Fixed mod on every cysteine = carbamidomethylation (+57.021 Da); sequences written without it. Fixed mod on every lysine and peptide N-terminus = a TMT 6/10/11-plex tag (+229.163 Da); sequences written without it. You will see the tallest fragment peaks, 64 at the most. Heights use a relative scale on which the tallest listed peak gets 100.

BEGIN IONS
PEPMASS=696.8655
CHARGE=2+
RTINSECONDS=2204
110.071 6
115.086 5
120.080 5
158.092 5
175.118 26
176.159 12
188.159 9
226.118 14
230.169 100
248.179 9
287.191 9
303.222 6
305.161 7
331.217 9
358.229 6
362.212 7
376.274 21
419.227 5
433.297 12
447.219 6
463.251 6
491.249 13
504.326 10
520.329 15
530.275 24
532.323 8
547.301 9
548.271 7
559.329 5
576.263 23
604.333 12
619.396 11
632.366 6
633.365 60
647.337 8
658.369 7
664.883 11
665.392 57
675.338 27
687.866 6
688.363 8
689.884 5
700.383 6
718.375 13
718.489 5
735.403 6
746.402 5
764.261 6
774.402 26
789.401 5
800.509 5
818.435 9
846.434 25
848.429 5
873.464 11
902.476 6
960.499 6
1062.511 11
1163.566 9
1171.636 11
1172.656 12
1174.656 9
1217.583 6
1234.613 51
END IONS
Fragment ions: 175.12 -> y1 +R | 547.30 -> y4 +PQF | 789.40 -> y6 +NQ | 902.48 -> y7 +I | 1062.51 -> y8 +C | 331.22 -> b1 +T | 491.25 -> b2 +C | 604.33 -> b3 +I | 718.38 -> b4 +N | 846.43 -> b5 +Q | 158.09 -> y1-17 | 305.16 -> y2-17 | 530.28 -> y4-17 | 303.22 -> a1 | 463.25 -> a2 | 818.44 -> a5 | 687.87 -> p-18^2+ | 120.08 -> imm(F) | 230.17 -> whole tag | 688.36 -> p-18^2+ isotope
Candidates:
1) TCINQPQFR (confidence 99%)
Modifications: only the fixed ones
Theoretical neutral mass: 1391.7183 Da
Mass error: -1.3 ppm
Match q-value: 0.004
Measured neutral mass: 1391.716 Da
Cleavage: one end was not made by the enzyme
Order not fixed by the main ion series: P6-F8

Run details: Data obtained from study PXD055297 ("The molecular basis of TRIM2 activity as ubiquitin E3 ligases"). Species in the dataset: Homo sapiens and Mus musculus. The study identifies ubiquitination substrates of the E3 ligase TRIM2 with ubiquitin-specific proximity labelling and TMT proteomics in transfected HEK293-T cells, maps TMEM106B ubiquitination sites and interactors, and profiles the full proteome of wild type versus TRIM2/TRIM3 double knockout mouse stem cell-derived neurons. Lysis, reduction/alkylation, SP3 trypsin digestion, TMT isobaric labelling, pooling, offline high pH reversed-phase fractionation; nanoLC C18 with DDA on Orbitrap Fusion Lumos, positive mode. Protein cleavage by trypsin. Ion dissociation was performed by HCD.